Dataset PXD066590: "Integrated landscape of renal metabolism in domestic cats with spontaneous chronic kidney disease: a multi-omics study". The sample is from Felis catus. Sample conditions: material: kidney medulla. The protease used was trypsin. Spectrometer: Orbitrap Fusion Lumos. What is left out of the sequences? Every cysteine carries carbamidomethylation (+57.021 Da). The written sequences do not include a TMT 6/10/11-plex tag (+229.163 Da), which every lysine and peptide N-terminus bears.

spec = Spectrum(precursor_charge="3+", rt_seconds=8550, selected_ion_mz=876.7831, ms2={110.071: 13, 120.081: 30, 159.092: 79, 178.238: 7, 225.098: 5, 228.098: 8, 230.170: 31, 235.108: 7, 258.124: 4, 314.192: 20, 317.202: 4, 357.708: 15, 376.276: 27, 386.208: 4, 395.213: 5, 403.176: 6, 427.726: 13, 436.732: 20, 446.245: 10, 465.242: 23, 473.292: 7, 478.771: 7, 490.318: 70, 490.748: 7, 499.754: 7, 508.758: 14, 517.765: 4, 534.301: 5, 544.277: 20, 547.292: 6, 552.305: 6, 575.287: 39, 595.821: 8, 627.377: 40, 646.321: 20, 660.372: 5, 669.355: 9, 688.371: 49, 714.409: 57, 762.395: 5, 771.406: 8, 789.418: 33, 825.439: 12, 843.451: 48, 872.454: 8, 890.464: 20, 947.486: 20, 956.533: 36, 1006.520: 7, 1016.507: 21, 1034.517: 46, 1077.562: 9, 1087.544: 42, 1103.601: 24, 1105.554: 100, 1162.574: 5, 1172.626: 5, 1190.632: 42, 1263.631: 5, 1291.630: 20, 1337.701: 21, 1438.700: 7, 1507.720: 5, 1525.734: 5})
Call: SEEITTGSAWFSFLESHNK
Confidence in the match: 0.99
Modified residues: only the fixed ones | Monoisotopic mass: 2627.3273 Da | Mass error: +0.1 ppm | Order not fixed by the main ion series: none
Ion assignments: 1105.554 b9, 159.092 W immonium, 490.318 y2, 714.409 y4, 688.371 b4, 843.451 y5, 1034.517 b8, 1087.544 b9-18, 1190.632 y8, 627.377 y3, 575.287 b3, 956.533 y6, 789.418 b5, 230.170 cleaved tag, 120.081 F immonium, 376.276 y1, 1103.601 y7, 1016.507 b8-18, 1337.701 y9, 314.192 y3(2+), 947.486 b7, 890.464 b6, 1291.630 b10, 357.708 y4(2+), 110.071 H immonium, 825.439 y5-18, 446.245 b2, 1077.562 a9, 669.355 y9(2+), 595.821 y8(2+), 771.406 b5-18, 872.454 b6-18, 1438.700 b11, 1006.520 a8, 478.771 y6(2+), 235.108 int FS, 473.292 y2-17, 547.292 a3, 552.305 y7(2+), 1525.734 b12, 225.098 int SH, 1172.626 y8-18, 1507.720 b12-18, 660.372 a4, 762.395 y10(2+), 258.124 int AW, 317.202 b1